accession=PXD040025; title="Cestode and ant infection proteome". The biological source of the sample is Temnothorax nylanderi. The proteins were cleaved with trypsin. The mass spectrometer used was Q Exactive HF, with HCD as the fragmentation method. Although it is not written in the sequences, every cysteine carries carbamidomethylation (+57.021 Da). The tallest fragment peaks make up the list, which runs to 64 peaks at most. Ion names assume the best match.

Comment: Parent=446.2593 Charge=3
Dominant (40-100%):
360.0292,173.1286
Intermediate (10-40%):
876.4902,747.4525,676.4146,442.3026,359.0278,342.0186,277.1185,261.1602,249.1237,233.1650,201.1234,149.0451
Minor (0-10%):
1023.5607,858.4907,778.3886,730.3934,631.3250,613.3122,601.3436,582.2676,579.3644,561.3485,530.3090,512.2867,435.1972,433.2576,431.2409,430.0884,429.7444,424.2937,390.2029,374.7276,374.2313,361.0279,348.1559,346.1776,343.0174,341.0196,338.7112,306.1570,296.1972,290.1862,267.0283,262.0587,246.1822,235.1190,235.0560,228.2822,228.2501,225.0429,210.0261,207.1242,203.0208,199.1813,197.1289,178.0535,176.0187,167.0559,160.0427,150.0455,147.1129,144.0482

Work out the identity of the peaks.
- 147.1129: y1
- 246.1822: y2
- 173.1286: y3^2
- 442.3026: y4
- 579.3644: y5
- 290.1862: y5^2
- 676.4146: y6
- 338.7112: y6^2
- 747.4525: y7
- 374.2313: y7^2
- 876.4902: y8
- 1023.5607: y9
- 512.2867: y9^2
- 201.1234: b2
- 424.2937: y4-H2O
- 858.4907: y8-H2O
- 429.7444: y8-H2O^2
- 296.1972: b3-H2O
- 197.1289: PV internal
- 207.1242: PH-CO internal
- 233.1650: IF-CO internal
- 235.1190: PH internal
- 249.1237: FE-CO internal
- 261.1602: IF internal
- 277.1185: FE internal
- 306.1570: APH internal
- 348.1559: FEA internal
- 390.2029: IFE internal
- 431.2409: PHPV internal
- 433.2576: HPVV internal
- 435.1972: EAPH internal
- 530.3090: PHPVV internal

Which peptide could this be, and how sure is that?
SLIFEAPHPVVK (secure, 99%)

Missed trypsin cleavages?
It has none.

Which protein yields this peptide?
Apolipophorins (LOC112453878, A0A6J1PMU0, Temnothorax curvispinosus), residues 276 to 287; number of other genes with the same peptide: 1.

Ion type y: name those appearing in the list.
y1, y2, y3, y4, y5, y6, y7, y8 and y9.

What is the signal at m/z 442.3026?
The peak at m/z 442.3026 is y4: the last 4 residues (PVVK), charge 1+.